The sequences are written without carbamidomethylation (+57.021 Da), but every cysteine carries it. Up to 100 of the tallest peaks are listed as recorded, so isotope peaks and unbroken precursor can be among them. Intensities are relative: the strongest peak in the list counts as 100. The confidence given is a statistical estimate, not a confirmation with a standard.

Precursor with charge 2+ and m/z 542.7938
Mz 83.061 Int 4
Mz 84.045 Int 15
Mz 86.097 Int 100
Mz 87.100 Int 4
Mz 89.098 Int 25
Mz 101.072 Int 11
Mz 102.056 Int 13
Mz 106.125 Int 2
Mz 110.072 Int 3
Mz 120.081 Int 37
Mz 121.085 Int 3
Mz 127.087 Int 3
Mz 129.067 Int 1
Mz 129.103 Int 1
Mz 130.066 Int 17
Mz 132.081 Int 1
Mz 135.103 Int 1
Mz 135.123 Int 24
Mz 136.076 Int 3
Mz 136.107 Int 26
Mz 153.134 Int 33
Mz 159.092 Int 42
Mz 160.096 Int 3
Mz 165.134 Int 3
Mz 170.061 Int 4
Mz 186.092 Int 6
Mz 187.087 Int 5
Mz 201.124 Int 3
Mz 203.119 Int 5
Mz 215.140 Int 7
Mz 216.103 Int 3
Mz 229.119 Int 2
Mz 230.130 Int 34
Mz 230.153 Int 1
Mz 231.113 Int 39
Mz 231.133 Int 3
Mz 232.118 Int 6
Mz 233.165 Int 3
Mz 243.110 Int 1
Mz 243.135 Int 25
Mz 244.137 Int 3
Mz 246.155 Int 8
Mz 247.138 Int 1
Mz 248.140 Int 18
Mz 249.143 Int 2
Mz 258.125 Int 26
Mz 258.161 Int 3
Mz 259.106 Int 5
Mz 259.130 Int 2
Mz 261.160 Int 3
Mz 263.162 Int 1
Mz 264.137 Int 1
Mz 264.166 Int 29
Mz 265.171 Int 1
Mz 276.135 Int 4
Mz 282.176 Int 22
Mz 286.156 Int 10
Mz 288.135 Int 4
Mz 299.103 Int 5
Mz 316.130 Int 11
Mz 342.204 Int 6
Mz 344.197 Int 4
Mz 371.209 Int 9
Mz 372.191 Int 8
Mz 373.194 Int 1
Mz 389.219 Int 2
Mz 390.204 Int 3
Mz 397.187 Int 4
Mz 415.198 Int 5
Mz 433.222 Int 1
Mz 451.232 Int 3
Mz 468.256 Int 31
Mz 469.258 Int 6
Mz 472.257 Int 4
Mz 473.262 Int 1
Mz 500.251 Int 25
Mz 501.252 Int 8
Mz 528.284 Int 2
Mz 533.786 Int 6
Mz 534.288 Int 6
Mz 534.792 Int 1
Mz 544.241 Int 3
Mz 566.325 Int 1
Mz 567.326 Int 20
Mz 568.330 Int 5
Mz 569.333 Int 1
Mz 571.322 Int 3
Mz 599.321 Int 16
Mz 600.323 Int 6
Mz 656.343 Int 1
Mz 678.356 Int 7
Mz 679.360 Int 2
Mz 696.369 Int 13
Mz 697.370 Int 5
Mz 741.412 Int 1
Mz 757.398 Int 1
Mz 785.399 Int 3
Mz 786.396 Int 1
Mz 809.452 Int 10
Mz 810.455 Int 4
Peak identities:
ion	m/z
immonium L/I	86.097
immonium W	159.092
immonium F	120.081
y1	153.134
y3	468.256
y2-18	264.166
y1-17	136.107
b2-18	258.125
b4-18	500.251
internal LE	243.135
y1-18	135.123
y2	282.176
y4	567.326
a2	248.140
b5-18	599.321
immonium E-18	84.045
y5	696.369
immonium E	102.056
a1	101.072
internal WE	316.130
y6	809.452
internal VW	286.156
b3-18	371.209
b4-18 M+1	501.252
b3-17	372.191
internal LE-28	215.140
y5-18	678.356
b5-18 M+1	600.323
internal LEV	342.204
precursor-18^2	533.786
y3 M+1	469.258
precursor-18^2 M+1	534.288
b2-17	259.106
y4 M+1	568.330
y5 M+1	697.370
internal EVW	415.198
immonium L/I M+1	87.100
internal EVW-18	397.187
b2	276.135
internal WE-28	288.135
y6 M+1	810.455
internal EV-28	201.124
immonium W M+1	160.096
internal VW-28	258.161
b6-18	785.399
internal LE M+1	244.137
internal FL-28	233.165
immonium F M+1	121.085
internal FLE	390.204
y3-17	451.232
internal FL	261.160
internal EVWE	544.241
internal EV	229.119
internal LEVW	528.284
y5-18 M+1	679.360
b3	389.219
b2-18 M+1	259.130
a2 M+1	249.143
b6-18 M+1	786.396
b3-17 M+1	373.194
y4 M+2	569.333
y2-18 M+1	265.171
precursor-18^2 M+2	534.792
First choice: QFLEVWEK(+6) [confident]
Calculated mass: 1083.5696 Da
Bond coverage: 6 of 7
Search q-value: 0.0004
Taxon: Mus musculus

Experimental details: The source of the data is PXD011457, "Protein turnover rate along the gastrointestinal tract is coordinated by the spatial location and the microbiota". Species sampled: Mus musculus. Proteolysis was carried out with trypsin. Note that fragmentation was by HCD.